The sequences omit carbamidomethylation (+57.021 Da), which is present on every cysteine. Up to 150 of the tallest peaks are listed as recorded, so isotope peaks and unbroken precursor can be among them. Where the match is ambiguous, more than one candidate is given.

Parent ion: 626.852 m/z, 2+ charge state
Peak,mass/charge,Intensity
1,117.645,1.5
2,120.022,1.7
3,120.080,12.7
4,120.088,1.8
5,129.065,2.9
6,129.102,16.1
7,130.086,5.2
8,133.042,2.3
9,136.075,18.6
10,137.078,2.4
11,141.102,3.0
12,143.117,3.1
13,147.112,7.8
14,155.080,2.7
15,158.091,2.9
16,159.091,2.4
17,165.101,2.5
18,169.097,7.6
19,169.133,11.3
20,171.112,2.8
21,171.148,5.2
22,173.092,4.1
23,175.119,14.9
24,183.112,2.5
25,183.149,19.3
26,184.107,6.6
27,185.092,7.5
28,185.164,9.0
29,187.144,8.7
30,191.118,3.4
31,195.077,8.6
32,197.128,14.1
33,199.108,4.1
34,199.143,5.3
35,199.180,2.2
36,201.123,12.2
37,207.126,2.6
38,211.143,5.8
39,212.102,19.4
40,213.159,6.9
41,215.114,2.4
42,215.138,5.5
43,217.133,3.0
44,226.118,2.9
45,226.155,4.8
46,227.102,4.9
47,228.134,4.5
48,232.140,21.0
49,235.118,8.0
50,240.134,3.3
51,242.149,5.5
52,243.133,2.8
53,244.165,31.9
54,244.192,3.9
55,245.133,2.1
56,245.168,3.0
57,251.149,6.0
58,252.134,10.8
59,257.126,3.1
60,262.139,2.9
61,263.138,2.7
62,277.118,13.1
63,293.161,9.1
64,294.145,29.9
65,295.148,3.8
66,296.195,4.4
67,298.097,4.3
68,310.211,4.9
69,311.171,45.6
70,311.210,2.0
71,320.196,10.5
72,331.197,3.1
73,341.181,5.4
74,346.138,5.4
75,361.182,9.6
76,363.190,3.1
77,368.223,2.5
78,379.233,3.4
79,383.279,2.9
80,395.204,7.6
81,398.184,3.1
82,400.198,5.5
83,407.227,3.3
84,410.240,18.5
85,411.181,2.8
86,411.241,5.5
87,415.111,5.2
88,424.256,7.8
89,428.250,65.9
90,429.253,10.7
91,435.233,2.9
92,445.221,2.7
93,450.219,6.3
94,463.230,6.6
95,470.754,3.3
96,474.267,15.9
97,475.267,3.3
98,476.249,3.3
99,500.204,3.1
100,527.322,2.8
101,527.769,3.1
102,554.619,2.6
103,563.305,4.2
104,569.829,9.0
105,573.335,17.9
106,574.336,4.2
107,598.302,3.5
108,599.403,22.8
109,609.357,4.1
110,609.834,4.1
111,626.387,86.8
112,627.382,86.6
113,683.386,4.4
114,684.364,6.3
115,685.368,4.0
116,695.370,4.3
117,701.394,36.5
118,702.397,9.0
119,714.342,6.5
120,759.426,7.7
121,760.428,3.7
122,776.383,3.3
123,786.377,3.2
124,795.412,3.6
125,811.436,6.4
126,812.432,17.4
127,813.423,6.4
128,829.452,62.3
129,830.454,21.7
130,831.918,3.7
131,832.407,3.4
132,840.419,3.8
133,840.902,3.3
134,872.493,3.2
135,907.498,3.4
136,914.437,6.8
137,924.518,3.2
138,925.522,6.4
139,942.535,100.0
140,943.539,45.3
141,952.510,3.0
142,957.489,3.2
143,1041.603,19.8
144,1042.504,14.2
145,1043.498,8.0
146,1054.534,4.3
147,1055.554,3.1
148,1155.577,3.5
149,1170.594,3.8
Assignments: y1+ = 175.12; y2+ = 232.14; y3+ = 361.18; y4+ = 474.27; y5+ = 573.34; y6+ = 701.39; y7+ = 829.45; y8+ = 942.54; y9+ = 1041.60; y10++ = 569.83; b2+ = 212.10; b3+ = 311.17; b4+ = 424.26; y1-NH3+ = 158.09; y2-NH3+ = 215.11; y6-H2O+ = 683.39; y6-NH3+ = 684.36; y7-H2O+ = 811.44; y7-NH3+ = 812.43; y8-H2O+ = 924.52; b2-NH3+ = 195.08; b3-H2O+ = 293.16; b3-NH3+ = 294.15; b4-NH3+ = 407.23; a2+ = 184.11; int(PV-CO) = 169.13; int(VL-CO) = 185.16; int(PV) = 197.13; int(VL) = 213.16; int(LE-CO) = 215.14; int(QV) = 228.13; int(LQ) = 242.15; int(LE) = 243.13; int(QQ) = 257.13; int(PVL) = 310.21; b3-NH3+ iso1 = 295.15; y4+ iso1 = 475.27; y5+ iso1 = 574.34; y6-NH3+ iso1 = 685.37; y6+ iso1 = 702.40; y7+ iso1 = 830.45; y8+ iso1 = 943.54
Best hit: NPVLQQVLEGR
Certainty: 0.99
Alternatives: none
PTMs: none
Monoisotopic mass: 1251.6935 Da
Bonds covered: 10 of 10
Source protein: Gasdermin-E (GSDME, O60443)
Species: Homo sapiens
Order not fixed by the main ion series: none

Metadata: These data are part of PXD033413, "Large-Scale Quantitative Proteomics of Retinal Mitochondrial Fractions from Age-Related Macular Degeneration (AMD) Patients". Biological source: Homo sapiens. Sample details: material: retinal pigment epithelium, organelle-enriched fraction; clinical group: no AMD (Minnesota Grading System stage 1). Peptides were produced with trypsin as the protease. Instrument = Orbitrap Fusion Lumos.